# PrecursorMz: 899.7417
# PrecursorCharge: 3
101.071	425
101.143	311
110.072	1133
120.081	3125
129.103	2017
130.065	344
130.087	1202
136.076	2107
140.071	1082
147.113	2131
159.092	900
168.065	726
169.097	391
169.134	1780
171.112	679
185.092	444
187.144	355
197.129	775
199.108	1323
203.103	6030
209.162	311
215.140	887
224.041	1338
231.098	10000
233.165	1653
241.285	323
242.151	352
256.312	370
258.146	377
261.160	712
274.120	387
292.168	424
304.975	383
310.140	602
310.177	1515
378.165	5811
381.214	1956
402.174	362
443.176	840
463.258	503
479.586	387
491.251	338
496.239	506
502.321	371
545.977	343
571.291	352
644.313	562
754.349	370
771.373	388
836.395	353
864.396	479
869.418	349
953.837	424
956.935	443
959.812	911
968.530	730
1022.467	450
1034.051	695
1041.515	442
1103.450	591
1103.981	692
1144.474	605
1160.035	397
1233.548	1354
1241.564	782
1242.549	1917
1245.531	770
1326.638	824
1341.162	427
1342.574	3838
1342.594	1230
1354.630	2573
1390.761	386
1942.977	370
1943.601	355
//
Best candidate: TEFLYMGRDQ(deam)LPTEDEQFDAYK
Estimated confidence: 75%
Alternatives: TEFLYMGRDQLPTEDEQFDAYK isolated at M+1 (confidence 20%)
A deamidated peptide is hard to tell from a heavier isotope of the unmodified one.
Organism: Bacillus subtilis
Matched peaks (first sequence): 231.10 = b2; 203.10 = a2; 378.17 = b3; 1342.57 = y11; 120.08 = F immonium; 147.11 = y1; 136.08 = Y immonium; 129.10 = y1-H2O; 381.21 = y3; 1242.55 = b10; 233.17 = internal FL-CO; 310.18 = y2; 199.11 = internal PT; 130.09 = y1-NH3; 443.18 = internal PTED; 1245.53 = y10; 261.16 = internal FL; 1103.98 = y18++; 171.11 = internal PT-CO; 1144.47 = y9; 496.24 = y4; 463.26 = a4; 956.94 = y16++; 101.07 = Q immonium; 292.17 = y2-H2O; 771.37 = y6; 754.35 = y6-NH3; 491.25 = b4

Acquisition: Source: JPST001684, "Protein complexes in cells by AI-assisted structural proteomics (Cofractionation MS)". Organism of origin: Bacillus subtilis subsp. subtilis str. 168. The study maps protein–protein interactions in Bacillus subtilis by combining in-cell crosslinking MS, co-fractionation MS and AlphaFold-Multimer structure prediction. In this co-fractionation dataset, lysates of cells crosslinked in vivo with DSSO and of untreated cells (three replicates each) were separated by size exclusion chromatography and fractions analysed by label-free LC-MS/MS to compare co-elution profiles. Experimental condition: strain: 168. Proteolytic enzyme: trypsin. Data were collected on Q Exactive.